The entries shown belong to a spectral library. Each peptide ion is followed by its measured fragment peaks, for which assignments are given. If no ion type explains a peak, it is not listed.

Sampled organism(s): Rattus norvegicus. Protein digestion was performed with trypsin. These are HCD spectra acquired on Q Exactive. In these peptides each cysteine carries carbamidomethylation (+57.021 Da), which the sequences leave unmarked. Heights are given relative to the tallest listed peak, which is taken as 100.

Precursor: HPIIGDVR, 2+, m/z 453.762
157.109	3 y1-H2O
158.092	8 y1-NH3
175.119	54 y1
183.149	33 internal PI-CO
211.144	14 internal PI
235.119	32 b2
257.161	5 y2-NH3
274.187	100 y2
330.196	14 b3-H2O
444.758	11 prec-H2O(2+)
445.253	8 prec-NH3(2+)
446.237	7 y4
496.275	6 internal PIIGD
559.321	23 y5
615.325	28 b6-H2O
633.334	4 b6
672.405	16 y6
769.457	45 y7
Probability correct: 0.99

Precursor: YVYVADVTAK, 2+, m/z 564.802
147.113	37 y1
200.140	7 y2-H2O
201.124	5 y2-NH3
218.150	33 y2
235.144	100 a2
263.139	33 b2
286.140	7 internal VAD
319.197	17 y3
418.268	10 y4
426.202	3 b3
449.201	7 internal YVAD
533.295	6 y5
604.330	26 y6
703.400	15 y7
866.463	43 y8
965.525	3 y9
Probability correct: 0.99

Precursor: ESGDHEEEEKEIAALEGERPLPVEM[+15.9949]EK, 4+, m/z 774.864
147.112	28 y1
185.129	10 internal IA
189.087	9 a2
199.072	11 b2-H2O
215.140	19 internal EI-CO
243.132	10 internal EI
258.145	20 y2-H2O
276.156	15 y2
423.192	22 y3
508.177	9 b5-H2O
526.188	11 b5
576.727	10 b10-H2O(2+)
585.732	11 b10(2+)
637.221	10 b6-H2O
641.244	50 b11-H2O(2+)
650.250	33 b11(2+)
655.232	17 b6
683.348	9 y12-CH4SO(2+)
684.357	11 y6-CH4SO
697.790	22 b12-H2O(2+)
706.795	15 b12(2+)
715.357	17 y12(2+)
733.312	8 b13-H2O(2+)
748.353	27 y6
758.864	11 prec-CH4SO(4+)
759.119	14 prec-CH4SO(4+)+i
766.252	11 b7-H2O
770.365	52 prec-H2O(4+)
770.611	93 prec-NH3(4+)
770.859	55 prec-NH3(4+)+i
771.893	24 y13(2+)
784.268	20 b7
807.414	60 y14(2+)
810.934	48 y15-CH4SO(2+)
842.930	100 y15(2+)
895.303	37 b8-H2O
899.484	44 y16(2+)
903.431	10 y23(3+)
913.317	40 b8
931.998	21 y17-CH4SO(2+)
958.481	14 y8
960.787	10 y25(3+)
963.994	36 y17(2+)
1024.347	54 b9-H2O
1042.358	64 b9
1152.439	11 b10-H2O
1170.451	11 b10
1281.479	9 b11-H2O
Probability correct: 0.99

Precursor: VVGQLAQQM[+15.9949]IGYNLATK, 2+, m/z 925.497
143.118	20 internal IG-CO
147.112	32 y1
171.112	13 internal IG
171.149	94 a2
185.128	10 internal LA
186.087	84 internal GQ
199.145	96 b2
200.104	15 internal AQ
228.135	11 internal NL
248.161	61 y2
256.167	16 b3
257.123	16 internal QQ
285.156	53 internal VGQ
299.172	61 internal GQL
319.199	55 y3
356.231	11 a4
370.208	21 internal GQLA
384.227	55 b4
398.238	45 internal VGQL
432.279	33 y4
497.307	16 b5
546.321	38 y5
696.403	16 b7
709.387	18 y6
766.405	100 y7
879.489	51 y8
962.525	25 y9-CH4SO
1026.535	53 y9
1137.581	16 y10-NH3
1154.594	56 y10
1218.644	20 y11-CH4SO
1265.606	14 y11-NH3
1266.613	14 y11-NH3+i
1282.643	54 y11
1289.680	59 y12-CH4SO
1336.646	28 y12-NH3
1337.644	39 y12-NH3+i
1353.678	98 y12
1466.756	23 y13
1467.770	23 y13+i
Probability correct: 0.99

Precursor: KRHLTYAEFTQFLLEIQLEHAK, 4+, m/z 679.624
147.113	29 y1
200.139	12 y2-H2O
201.124	30 y2-NH3
218.151	18 y2
337.199	12 y3-H2O
355.209	40 y3
466.242	13 y4-H2O
484.254	31 y4
500.274	13 b8(2+)
535.354	12 b4
573.810	15 b9(2+)
597.336	71 y5
624.335	12 b10(2+)
688.364	50 b11(2+)
688.863	53 b11(2+)+i
707.375	14 y6-H2O
708.372	20 y6-NH3
725.396	54 y6
761.895	36 b12(2+)
762.402	45 b12(2+)+i
818.432	34 b13(2+)
838.482	65 y7
939.506	11 b15(2+)
949.516	19 y8-H2O
967.524	100 y8
999.549	20 b8
1080.606	83 y9
1193.678	27 y10
Probability correct: 0.99